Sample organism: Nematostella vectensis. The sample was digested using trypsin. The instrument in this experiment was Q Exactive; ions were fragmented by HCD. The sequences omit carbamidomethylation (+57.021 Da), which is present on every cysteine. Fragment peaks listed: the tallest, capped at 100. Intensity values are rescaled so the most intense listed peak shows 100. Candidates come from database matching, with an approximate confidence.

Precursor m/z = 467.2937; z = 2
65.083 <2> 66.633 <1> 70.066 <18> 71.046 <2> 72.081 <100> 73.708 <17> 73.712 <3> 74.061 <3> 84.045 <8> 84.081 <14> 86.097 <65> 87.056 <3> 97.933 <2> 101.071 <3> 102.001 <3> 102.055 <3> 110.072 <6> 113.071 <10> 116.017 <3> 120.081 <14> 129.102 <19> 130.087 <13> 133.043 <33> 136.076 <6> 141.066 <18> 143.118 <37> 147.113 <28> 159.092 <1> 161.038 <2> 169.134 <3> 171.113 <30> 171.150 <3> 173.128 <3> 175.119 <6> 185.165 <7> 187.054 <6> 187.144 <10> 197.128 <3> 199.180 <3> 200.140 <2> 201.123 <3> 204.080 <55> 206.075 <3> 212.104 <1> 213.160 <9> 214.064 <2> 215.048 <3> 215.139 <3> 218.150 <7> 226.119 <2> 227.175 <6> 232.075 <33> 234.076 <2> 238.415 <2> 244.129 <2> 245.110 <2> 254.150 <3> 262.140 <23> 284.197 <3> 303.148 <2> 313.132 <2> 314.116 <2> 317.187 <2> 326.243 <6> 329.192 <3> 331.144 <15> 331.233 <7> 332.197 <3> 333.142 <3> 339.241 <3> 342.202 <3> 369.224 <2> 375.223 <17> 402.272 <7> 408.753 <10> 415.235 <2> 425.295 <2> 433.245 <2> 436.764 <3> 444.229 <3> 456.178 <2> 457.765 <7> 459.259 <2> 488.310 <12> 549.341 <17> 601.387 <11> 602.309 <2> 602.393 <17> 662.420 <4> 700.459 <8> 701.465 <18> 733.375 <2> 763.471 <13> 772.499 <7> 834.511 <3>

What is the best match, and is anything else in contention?
VATLFALAK (very strong, 99%)

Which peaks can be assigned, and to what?
147.113 → y1+
218.150 → y2+
331.233 → y3+
402.272 → y4+
549.341 → y5+
662.420 → y6+
763.471 → y7+
834.511 → y8+
171.113 → b2+
129.102 → y1-H2O+
130.087 → y1-NH3+
200.140 → y2-H2O+
201.123 → y2-NH3+
408.753 → y8-H2O++
254.150 → b3-H2O+
143.118 → a2+
187.144 → internal-TL-CO
197.128 → internal-TL-H2O
215.139 → internal-TL
332.197 → internal-LFA
433.245 → internal-ATLF
72.081 → imm(V)
74.061 → imm(T)
84.081 → imm(K-NH3)
86.097 → imm(L/I)
120.081 → imm(F)

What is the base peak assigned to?
The ion observed at m/z 72.081 is imm(V). It represents the immonium ion of valine.

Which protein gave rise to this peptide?
Intraflagellar transport protein 122 homolog (NEMVEDRAFT_v1g244089, A7SB90), residues 947 to 955.

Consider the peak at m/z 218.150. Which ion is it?
At m/z 218.150 the ion is y2+, which denotes the last 2 residues (AK), charge 1+.

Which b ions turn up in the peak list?
b2.